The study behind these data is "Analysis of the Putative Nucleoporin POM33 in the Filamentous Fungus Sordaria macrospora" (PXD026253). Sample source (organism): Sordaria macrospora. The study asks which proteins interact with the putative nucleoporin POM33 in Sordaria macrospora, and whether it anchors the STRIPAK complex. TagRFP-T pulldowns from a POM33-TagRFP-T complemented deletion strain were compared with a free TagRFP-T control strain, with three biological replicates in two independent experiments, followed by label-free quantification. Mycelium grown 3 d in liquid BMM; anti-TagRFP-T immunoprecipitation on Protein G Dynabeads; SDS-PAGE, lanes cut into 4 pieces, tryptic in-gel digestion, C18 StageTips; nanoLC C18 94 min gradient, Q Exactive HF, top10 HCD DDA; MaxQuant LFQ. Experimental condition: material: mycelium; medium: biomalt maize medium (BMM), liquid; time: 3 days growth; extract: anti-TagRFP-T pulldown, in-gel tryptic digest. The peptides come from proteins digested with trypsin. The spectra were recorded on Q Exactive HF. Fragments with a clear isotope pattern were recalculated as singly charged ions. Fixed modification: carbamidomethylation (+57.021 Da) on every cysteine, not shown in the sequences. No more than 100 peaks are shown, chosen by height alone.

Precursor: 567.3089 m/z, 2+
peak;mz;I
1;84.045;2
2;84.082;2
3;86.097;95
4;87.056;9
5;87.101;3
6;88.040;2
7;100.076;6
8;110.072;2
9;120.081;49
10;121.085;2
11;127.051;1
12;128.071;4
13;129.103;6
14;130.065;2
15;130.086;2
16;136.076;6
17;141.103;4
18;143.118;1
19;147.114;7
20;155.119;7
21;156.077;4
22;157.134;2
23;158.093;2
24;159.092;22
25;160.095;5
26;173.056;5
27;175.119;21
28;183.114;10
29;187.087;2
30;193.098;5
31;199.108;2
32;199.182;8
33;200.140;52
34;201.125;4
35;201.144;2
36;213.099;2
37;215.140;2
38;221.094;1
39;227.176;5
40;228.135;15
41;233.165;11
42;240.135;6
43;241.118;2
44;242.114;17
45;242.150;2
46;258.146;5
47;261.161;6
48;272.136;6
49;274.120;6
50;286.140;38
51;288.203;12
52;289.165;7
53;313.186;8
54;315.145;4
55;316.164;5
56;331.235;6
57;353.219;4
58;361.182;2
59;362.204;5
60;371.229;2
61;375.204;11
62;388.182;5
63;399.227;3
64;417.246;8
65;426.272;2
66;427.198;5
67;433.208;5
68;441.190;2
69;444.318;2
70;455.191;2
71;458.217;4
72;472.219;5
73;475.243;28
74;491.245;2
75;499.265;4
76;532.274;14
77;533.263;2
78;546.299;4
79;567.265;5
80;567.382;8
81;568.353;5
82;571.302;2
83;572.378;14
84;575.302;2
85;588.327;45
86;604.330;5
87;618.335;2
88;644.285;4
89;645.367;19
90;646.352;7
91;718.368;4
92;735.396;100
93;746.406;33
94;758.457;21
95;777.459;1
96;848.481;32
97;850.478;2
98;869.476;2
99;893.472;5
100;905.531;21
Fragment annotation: imm L/I at 86.097; imm N at 87.056; imm L/I isotope at 87.101; imm D at 88.040; imm F at 120.081; imm F isotope at 121.085; y(1)-NH3 at 158.093; imm W at 159.092; imm W isotope at 160.095; b(2) at 173.056; y(1) at 175.119; int LL-CO at 199.182; int LL at 227.176; int LF-CO at 233.165; a(3) at 258.146; int LF at 261.161; y(2)-NH3 at 272.136; b(3) at 286.140; y(2) at 289.165; a(4) at 371.229; b(4) at 399.227; y(3)-NH3 at 458.217; y(3) at 475.243; b(5) at 546.299; y(4)-NH3 at 571.302; y(4) at 588.327; y(5)-NH3 at 718.368; y(5) at 735.396; y(6) at 848.481
Suggested sequence: GDLLFLWNR, 99%
Mods: none | Chemical formula: C54H80N14O13 | Calculated monoisotopic mass: 1132.6029 Da | Mass error: +0.3 ppm | Cleavages seen: 7 of 8 | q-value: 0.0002 | From protein: Signal peptidase complex catalytic subunit SEC11 (SMACR_01075, A0A8S8ZM12) | Organism: Sordaria macrospora | Observed mass: 1132.603 Da | Residues the ladder does not order: G1-D2